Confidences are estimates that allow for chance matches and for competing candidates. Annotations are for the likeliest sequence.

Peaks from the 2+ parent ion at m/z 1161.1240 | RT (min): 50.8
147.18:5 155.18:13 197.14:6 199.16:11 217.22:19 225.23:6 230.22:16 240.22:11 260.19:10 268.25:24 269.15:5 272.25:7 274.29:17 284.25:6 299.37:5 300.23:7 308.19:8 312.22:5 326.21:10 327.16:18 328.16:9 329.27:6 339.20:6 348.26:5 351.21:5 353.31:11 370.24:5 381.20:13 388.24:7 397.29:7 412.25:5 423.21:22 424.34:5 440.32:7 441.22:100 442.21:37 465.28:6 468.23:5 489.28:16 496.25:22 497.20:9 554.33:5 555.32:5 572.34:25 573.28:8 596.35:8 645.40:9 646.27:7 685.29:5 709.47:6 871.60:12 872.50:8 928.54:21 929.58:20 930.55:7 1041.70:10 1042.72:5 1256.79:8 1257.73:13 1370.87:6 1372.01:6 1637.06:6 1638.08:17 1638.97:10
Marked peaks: 147.18 is y1+; 260.19 is y2+; 388.24 is y3+; 489.28 is y4+; 645.40 is y6+; 871.60 is y8+; 928.54 is y9+; 1041.70 is y10+; 1256.79 is y12+; 1637.06 is y16+; 225.23 is b2+; 326.21 is b3+; 441.22 is b4+; 572.34 is b5+; 685.29 is b6+; 370.24 is y3-H2O+; 308.19 is b3-H2O+; 423.21 is b4-H2O+; 554.33 is b5-H2O+; 555.32 is b5-NH3+; 197.14 is a2+; 442.21 is b4+ isotope; 573.28 is b5+ isotope; 872.50 is y8+ isotope; 1042.72 is y10+ isotope
Putative IDs:
#1 [Gln->pyro-Glu]-QITDMLPGIISQLGPEGVTQLK	very strong
Modifications: cyclisation to pyroglutamate on the N-terminus
Monoisotopic mass: 2320.2348 Da
Intensity explained: 48%
Backbone bonds with an ion: 14 of 21
Protein match: Transcription factor BTF3 (LOC726620, A0A7M7L6B0)
Residues: 93-114
Order taken from the database: Q1-I2, P7-I10, S11-Q12, P15-E16, G17-V18

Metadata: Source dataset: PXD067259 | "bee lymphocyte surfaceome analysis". Source species: Apis mellifera. Recorded for this sample: material: hemocytes; extract: cell-surface tryptic shaving peptides. Protease used: trypsin. MS2 spectra: HCD, acquired on Orbitrap Exploris 240. The fragment scans are low resolution (about ±0.5 m/z).